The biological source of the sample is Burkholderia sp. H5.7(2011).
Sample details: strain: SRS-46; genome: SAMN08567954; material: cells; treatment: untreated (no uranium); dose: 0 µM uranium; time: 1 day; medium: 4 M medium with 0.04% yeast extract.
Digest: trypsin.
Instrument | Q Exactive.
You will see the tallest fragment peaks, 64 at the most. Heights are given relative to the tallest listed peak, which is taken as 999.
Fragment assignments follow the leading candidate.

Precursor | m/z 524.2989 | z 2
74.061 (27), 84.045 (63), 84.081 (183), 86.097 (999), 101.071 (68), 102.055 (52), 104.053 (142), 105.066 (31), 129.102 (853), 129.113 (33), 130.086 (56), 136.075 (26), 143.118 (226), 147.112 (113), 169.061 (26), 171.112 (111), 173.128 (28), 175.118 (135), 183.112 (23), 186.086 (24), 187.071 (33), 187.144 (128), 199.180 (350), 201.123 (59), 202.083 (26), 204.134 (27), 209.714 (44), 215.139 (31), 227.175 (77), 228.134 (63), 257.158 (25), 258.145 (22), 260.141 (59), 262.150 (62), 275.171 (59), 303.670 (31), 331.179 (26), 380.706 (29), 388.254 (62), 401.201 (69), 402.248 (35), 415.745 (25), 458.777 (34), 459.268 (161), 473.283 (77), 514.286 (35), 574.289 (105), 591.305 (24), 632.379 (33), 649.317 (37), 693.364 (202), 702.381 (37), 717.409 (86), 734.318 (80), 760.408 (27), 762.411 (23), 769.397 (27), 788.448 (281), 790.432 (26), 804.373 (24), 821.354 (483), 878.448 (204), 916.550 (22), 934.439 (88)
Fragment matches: 147.112 [y1+], 275.171 [y2+], 388.254 [y3+], 717.409 [y6+], 788.448 [y7+], 916.550 [y8+], 458.777 [y8++], 260.141 [b2+], 331.179 [b3+], 129.102 [y1-H2O+], 130.086 [y1-NH3+], 257.158 [y2-H2O+], 258.145 [y2-NH3+], 401.201 [internal ASEL], 84.045 [imm(E-H2O)], 84.081 [imm(K-NH3)], 86.097 [imm(L/I)], 101.071 [imm(Q)], 102.055 [imm(E)], 104.053 [imm(M)]
Proposed peptide: MKASELLQK (confidence 0.99)
Modifications: none; Precursor mass error: +3.7 ppm; Matched intensity: 49%; Backbone bonds with an ion: 6 of 8; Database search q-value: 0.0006; Precursor neutral mass: 1046.583 Da; Stretches of unproven order: S4-L6
Probably co-isolated: ILSC(+57.02)DGGGIR, charge 2, m/z 524.26; its peaks: 175.118 [y1+], 227.175 [b2+], 402.248 [y4+], 459.268 [y5+], 574.289 [y6+], 734.318 [y7+], 821.354 [y8+], 934.439 [y9+]